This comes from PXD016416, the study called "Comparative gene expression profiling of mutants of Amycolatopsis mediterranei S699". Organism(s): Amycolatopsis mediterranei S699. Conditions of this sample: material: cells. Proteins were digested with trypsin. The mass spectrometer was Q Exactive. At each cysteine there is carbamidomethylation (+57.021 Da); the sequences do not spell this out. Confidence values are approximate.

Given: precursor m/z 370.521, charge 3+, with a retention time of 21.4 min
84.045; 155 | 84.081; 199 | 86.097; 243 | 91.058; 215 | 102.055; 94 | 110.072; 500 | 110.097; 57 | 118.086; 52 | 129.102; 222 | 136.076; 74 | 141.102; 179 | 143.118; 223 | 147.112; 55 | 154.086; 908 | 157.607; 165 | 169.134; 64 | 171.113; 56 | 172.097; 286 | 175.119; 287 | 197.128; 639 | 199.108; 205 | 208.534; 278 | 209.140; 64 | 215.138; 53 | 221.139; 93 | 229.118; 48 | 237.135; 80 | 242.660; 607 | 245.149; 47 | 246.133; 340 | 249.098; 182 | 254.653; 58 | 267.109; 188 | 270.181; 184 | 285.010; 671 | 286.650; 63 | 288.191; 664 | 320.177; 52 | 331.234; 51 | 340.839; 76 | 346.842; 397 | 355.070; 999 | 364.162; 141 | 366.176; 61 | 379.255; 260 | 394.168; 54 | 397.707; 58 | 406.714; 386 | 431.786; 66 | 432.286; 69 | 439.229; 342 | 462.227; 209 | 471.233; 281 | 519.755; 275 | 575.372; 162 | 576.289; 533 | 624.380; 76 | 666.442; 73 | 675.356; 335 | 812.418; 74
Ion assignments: 175.119: y1; 439.229: y3; 576.289: y4; 675.356: y5; 812.418: y6; 406.714: y6^2+; 471.233: y7^2+; 519.755: y8^2+; 346.842: y8^3+; 397.707: y6-H2O^2+; 462.227: y7-H2O^2+; 141.102: a2; 364.162: internal PEH; 366.176: internal EHV; 84.045: imm E-H2O; 102.055: imm E; 110.072: imm H; 136.076: imm Y
Interpretation: APEHVHTYR
Estimated probability: 0.99
Lower-ranked matches: none close
Modifications: none | Calculated monoisotopic mass: 1108.5414 Da | Share of listed intensity explained: 32% | Cleavages seen: 7 of 8 | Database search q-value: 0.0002 | Observed mass: 1108.541 Da | Order not shown by the fragments: T7-Y8